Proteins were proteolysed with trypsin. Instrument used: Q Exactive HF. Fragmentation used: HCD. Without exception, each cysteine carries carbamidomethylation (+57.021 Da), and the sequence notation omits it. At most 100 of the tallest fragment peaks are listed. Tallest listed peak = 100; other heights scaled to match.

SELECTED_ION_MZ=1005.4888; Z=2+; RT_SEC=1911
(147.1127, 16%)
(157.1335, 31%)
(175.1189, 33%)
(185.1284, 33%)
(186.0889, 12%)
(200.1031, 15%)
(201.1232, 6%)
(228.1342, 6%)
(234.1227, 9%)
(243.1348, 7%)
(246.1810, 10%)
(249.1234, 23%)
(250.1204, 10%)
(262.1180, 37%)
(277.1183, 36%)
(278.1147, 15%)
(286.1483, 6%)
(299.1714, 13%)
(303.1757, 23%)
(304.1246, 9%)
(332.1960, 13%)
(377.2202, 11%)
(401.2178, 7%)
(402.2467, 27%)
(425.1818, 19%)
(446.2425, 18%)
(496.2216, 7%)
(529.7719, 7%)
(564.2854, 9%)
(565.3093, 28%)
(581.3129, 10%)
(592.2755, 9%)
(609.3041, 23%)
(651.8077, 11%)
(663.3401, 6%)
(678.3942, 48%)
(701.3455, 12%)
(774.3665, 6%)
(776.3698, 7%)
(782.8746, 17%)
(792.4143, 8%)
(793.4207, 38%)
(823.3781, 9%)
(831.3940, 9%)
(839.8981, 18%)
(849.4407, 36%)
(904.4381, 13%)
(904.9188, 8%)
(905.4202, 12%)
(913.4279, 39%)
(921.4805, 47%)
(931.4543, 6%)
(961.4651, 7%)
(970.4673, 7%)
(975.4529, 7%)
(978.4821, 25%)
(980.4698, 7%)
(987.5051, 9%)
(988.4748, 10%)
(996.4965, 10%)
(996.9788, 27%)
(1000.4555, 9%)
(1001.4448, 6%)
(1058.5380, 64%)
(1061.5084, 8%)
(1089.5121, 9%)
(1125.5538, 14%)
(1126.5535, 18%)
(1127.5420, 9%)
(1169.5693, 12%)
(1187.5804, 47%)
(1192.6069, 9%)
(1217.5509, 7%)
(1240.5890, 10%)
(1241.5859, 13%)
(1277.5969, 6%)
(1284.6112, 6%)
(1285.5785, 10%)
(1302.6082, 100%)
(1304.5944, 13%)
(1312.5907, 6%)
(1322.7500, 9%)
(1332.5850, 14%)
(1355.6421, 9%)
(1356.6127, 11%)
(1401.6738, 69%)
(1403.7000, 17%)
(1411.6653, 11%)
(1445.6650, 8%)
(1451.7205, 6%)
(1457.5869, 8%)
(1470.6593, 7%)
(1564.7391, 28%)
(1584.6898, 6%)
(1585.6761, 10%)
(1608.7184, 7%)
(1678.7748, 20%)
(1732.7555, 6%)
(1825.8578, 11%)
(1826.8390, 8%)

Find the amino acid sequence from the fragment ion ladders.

At charge 2+, a precursor m/z of 1005.4888 gives a neutral mass of 2008.963 Da.

From a start of water plus a proton (19.018), the y ions read from the C-terminal end:
y1 175.1189: +156.1011 = R
y2 303.1757: +128.0568 = Q
y3 402.2467: +99.0710 = V
y4 565.3093: +163.0626 = Y
y5 678.3942: +113.0849 = L/I
y6 793.4207: +115.0265 = D
y7 921.4805: +128.0598 = Q
y8 1058.5380: +137.0575 = H
y9 1187.5804: +129.0424 = E
y10 1302.6082: +115.0278 = D
y11 1401.6738: +99.0656 = V
y12 1564.7391: +163.0653 = Y
y13 1678.7748: +114.0357 = N
y14 1825.8578: +147.0830 = F
End of the y ladder to MH+: 184.11 = tentatively A + L/I, order unknown

Stepping through the b ions from the N-terminus, beginning from a proton (1.007):
b2 185.1284: +184.1211 = tentatively A + L/I, order unknown
b3 332.1960: +147.0676 = F
b4 446.2425: +114.0465 = N
b5 609.3041: +163.0616 = Y
b? 1217.5509: +608.2468 = a gap of unknown composition
b? 1332.5850: +115.0341 = D
b? 1445.6650: +113.0800 = L/I
b? 1608.7184: +163.0534 = Y
What remains between the final b ion and the whole peptide (MH+, less water)? 383.24 = a gap of unknown composition

What the steps support is <gap 184.1211>FNYVDEHQDLYVQR; they leave the rest open. L = Leu or Ile.

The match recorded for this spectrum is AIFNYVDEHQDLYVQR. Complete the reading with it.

Gap 184.1211 -> AI (184.121)
Calculated mass 2008.964 Da; observed 2008.963 Da.

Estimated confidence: high
Fragment ions: 157.1335 = a2 | 175.1189 = y1 | 185.1284 = b2 | 228.1342 = internal VQ | 234.1227 = internal FN-CO | 250.1204 = internal NY-CO | 262.1180 = internal FN | 278.1147 = internal NY | 286.1483 = y2-NH3 | 303.1757 = y2 | 332.1960 = b3 | 402.2467 = y3 | 425.1818 = internal FNY | 446.2425 = b4 | 529.7719 = y8²⁺ | 565.3093 = y4 | 592.2755 = b5-NH3 | 609.3041 = b5 | 651.8077 = y10²⁺ | 678.3942 = y5 | 701.3455 = y11²⁺ | 774.3665 = y12-NH3²⁺ | 782.8746 = y12²⁺ | 793.4207 = y6 | 839.8981 = y13²⁺ | 904.9188 = y14-NH3²⁺ | 905.4202 = y14-NH3²⁺ iso1 | 913.4279 = y14²⁺ | 921.4805 = y7 | 961.4651 = y15-NH3²⁺ | 996.9788 = parent-NH3²⁺ | 1058.5380 = y8 | 1169.5693 = y9-H2O | 1187.5804 = y9 | 1217.5509 = b10 | 1285.5785 = y10-NH3 | 1302.6082 = y10 | 1304.5944 = a11 | 1332.5850 = b11 | 1401.6738 = y11 | 1445.6650 = b12 | 1564.7391 = y12 | 1608.7184 = b13 | 1678.7748 = y13 | 1825.8578 = y14